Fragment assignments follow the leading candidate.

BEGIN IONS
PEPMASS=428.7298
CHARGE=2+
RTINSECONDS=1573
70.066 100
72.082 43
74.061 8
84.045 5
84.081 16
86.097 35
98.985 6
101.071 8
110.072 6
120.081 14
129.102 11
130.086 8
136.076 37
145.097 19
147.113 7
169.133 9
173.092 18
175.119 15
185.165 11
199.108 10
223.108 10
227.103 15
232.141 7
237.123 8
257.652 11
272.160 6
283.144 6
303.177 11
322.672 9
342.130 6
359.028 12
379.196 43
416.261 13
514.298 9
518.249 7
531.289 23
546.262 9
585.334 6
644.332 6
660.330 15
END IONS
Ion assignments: 175.119 (y(1) +R) | 232.141 (y(2) +G) | 303.177 (y(3) +A) | 416.261 (y(4) +L) | 531.289 (y(5) +D) | 660.330 (y(6) +E) | 379.196 (y(7)(2+) +P) | 169.133 (a(2)) | 199.108 (internal PE-CO) | 227.103 (internal PE) | 342.130 (internal PED) | 70.066 (imm. P) | 72.082 (imm. V) | 84.045 (imm. E-H2O) | 86.097 (imm. L/I)
Putative peptide: VPEDLAGR
Chance of being right: 99%
Elemental formula: C36H61N11O13; Error: +0.0 ppm; Explained intensity: 57%; Taxon: Sparus aurata

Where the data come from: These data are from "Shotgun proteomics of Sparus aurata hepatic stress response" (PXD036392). The origin of the sample is Sparus aurata. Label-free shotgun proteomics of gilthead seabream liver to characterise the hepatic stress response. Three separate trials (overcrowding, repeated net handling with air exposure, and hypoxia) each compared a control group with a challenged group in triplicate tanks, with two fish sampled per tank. The peptides come from proteins digested with trypsin. The mass spectrometer used for acquisition was Q Exactive.